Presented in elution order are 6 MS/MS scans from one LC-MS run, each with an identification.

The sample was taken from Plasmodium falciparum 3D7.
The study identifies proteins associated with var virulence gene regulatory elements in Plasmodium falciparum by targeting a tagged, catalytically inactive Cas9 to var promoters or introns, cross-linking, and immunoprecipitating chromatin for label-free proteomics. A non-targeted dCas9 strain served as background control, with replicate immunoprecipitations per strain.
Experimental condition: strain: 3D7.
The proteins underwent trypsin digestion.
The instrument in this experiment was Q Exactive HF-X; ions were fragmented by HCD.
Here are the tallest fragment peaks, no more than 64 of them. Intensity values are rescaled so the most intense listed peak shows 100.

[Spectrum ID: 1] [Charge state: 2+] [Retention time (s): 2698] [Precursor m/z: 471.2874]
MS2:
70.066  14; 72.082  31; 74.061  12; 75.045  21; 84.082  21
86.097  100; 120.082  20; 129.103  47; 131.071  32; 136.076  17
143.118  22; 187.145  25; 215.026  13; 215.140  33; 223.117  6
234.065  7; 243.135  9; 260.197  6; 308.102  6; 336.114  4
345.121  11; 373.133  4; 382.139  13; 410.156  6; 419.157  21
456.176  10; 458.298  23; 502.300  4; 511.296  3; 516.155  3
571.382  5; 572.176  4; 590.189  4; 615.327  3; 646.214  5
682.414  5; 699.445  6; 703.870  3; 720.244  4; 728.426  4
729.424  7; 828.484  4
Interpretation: LEQIPTIK
Match confidence: confident
Mods: none | Theoretical neutral mass: 940.5593 Da
Explained peaks: 260.20 y2; 458.30 y4; 571.38 y5; 699.45 y6; 828.48 y7; 243.14 b2; 129.10 y1-H2O; 682.41 y6-NH3; 215.14 a2; 70.07 imm. P; 74.06 imm. T; 84.08 imm. K-NH3; 86.10 imm. L/I

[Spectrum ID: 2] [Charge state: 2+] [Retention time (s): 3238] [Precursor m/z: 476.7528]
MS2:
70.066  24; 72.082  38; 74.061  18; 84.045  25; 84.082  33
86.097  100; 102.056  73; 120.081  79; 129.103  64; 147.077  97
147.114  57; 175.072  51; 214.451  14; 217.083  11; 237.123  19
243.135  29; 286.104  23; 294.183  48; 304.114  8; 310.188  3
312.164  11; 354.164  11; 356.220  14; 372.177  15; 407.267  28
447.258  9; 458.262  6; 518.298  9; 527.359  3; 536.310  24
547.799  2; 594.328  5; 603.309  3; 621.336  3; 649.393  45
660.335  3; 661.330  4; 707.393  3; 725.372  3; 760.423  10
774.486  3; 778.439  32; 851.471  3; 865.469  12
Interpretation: SSELELFK
Match confidence: confident
Mods: none | Theoretical neutral mass: 951.4913 Da
Explained peaks: 147.11 y1; 294.18 y2; 407.27 y3; 536.31 y4; 649.39 y5; 778.44 y6; 865.47 y7; 175.07 b2; 304.11 b3; 129.10 y1-H2O; 518.30 y4-H2O; 760.42 y6-H2O; 286.10 b3-H2O; 147.08 a2; 217.08 internal-SE; 243.14 internal-EL; 356.22 internal-LEL; 372.18 internal-ELE; 84.05 imm. E-H2O; 84.08 imm. K-NH3; 86.10 imm. L/I; 102.06 imm. E; 120.08 imm. F

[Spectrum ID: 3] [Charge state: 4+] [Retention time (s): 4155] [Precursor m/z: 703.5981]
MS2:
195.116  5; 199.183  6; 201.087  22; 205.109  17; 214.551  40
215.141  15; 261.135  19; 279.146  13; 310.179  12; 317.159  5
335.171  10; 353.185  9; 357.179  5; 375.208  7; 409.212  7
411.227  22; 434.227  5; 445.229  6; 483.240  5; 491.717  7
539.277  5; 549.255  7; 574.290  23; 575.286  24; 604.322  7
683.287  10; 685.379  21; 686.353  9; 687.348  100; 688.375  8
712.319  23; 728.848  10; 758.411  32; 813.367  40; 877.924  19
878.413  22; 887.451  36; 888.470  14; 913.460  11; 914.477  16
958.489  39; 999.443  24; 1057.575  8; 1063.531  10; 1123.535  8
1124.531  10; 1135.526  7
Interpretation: ITTDNLHKNTSDDVAEVAEALYTYK
Match confidence: fairly confident
Mods: none | Theoretical neutral mass: 2810.3610 Da
Explained peaks: 310.18 y2; 411.23 y3; 574.29 y4; 758.41 y6; 887.45 y7; 958.49 y8; 1057.58 y9; 215.14 b2; 409.21 b11^3; 877.92 b16^2; 604.32 b11-H2O^2

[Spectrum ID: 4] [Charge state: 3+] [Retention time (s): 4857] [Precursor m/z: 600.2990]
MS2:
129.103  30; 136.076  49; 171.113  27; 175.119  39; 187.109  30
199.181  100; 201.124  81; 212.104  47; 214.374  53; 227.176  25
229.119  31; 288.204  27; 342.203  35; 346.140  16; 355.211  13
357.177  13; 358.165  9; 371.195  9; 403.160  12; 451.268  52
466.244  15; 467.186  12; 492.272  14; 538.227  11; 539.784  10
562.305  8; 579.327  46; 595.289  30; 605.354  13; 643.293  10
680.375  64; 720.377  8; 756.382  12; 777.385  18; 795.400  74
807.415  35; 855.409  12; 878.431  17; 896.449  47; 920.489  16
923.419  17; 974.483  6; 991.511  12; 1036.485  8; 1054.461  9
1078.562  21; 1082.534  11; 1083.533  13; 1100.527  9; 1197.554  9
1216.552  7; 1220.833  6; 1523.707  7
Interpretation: LIDLEDGFTDTQYIR
Match confidence: confident
Mods: none | Theoretical neutral mass: 1797.8785 Da
Explained peaks: 175.12 y1; 288.20 y2; 451.27 y3; 579.33 y4; 680.38 y5; 795.40 y6; 896.45 y7; 227.18 b2; 342.20 b3; 756.38 b7; 562.31 y4-NH3; 777.39 y6-H2O; 878.43 y7-H2O; 1082.53 y9-H2O; 1197.55 y10-H2O; 199.18 a2; 201.12 internal-ID-CO; 229.12 internal-ID; 358.17 internal-DLE; 136.08 imm. Y; 1083.53 y9-H2O isotope

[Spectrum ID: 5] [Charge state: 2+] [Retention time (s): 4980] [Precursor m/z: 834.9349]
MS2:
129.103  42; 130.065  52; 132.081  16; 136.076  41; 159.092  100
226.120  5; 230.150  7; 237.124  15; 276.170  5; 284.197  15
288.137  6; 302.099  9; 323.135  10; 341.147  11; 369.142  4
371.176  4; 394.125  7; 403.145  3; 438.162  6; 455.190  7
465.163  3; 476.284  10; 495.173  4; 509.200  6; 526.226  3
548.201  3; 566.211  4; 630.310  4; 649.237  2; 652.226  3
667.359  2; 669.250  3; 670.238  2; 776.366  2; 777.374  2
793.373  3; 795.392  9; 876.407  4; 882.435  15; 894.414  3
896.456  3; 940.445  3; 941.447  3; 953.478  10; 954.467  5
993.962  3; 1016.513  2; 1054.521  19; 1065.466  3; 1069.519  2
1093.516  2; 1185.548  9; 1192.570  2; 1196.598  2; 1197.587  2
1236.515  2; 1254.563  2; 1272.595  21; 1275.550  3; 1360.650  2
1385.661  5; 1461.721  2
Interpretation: LGIISMTASGFDSLTR
Match confidence: confident
Mods: none | Theoretical neutral mass: 1667.8553 Da
Explained peaks: 276.17 y2; 476.28 y4; 795.39 y7; 882.44 y8; 953.48 y9; 1054.52 y10; 1185.55 y11; 1272.60 y12; 1385.66 y13; 284.20 b3; 777.37 y7-H2O; 1254.56 y12-H2O

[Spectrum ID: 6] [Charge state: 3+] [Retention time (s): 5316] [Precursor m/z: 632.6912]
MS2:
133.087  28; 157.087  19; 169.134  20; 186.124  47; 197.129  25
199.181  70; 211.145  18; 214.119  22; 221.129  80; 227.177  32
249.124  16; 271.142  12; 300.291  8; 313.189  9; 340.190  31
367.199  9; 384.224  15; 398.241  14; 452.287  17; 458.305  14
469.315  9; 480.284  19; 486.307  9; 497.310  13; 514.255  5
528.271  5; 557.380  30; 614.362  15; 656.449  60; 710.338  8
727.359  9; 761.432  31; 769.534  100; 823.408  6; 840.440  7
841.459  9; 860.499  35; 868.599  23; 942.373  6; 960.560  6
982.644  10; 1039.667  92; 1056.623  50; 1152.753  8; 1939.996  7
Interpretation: NVVGEVEIPVVFQTPIR
Match confidence: confident
Mods: none | Theoretical neutral mass: 1895.0516 Da
Explained peaks: 486.31 y4; 614.36 y5; 761.43 y6; 860.50 y7; 480.28 y8^2; 1056.62 y9; 214.12 b2; 313.19 b3; 727.36 b7; 840.44 b8; 710.34 b7-NH3; 823.41 b8-NH3; 186.12 a2; 340.19 internal-EIP
Looks chimeric with: LLGNVLVVVLAR [z=2] - 227.18 b2; 398.24 b4; 497.31 b5; 557.38 y5; 656.45 y6; 769.53 y7; 868.60 y8; 982.64 y9; 1039.67 y10; 1152.75 y11